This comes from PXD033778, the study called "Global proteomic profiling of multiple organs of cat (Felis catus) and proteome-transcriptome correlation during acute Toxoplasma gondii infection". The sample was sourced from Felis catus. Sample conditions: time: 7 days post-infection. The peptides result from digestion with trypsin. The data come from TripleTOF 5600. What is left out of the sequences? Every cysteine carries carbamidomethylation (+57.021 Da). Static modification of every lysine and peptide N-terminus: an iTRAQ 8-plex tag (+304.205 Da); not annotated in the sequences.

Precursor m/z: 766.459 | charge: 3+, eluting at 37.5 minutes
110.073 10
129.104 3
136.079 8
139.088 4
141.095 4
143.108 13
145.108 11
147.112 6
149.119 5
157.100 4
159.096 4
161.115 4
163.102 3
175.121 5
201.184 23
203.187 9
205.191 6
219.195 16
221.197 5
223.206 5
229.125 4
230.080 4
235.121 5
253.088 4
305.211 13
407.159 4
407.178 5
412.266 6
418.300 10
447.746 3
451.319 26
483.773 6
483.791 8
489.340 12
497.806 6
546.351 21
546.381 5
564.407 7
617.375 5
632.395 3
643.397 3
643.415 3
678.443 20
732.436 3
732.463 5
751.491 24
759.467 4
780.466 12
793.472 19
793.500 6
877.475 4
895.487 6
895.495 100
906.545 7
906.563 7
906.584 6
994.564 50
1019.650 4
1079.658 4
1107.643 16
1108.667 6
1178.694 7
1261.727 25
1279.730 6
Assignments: imm. H 110.073, int PH 235.121, tag ion 305.211, y1 451.319, b2 489.340, b3 546.351, y2 564.407, b4 643.415, y3 678.443, y11^2 759.467, b5 780.466, b6-18 877.475, b6 895.495, b7 994.564, a8 1079.658, b8 1107.643, b9 1178.694, b10-18 1261.727, b10 1279.730
Best candidate: AIGPHDVLATLLNNLK 90%
PTMs: only the fixed ones | Calculated monoisotopic mass: 2296.3728 Da | Backbone bonds with an ion: 12 of 15 | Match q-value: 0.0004 | Protein match: Splicing factor 3b subunit 1 (SF3B1, A0ABI7YAB4) | Protein positions: 1101-1116 | Organism: Felis catus | Residues whose order the peaks leave open: A1-I2, L11-N13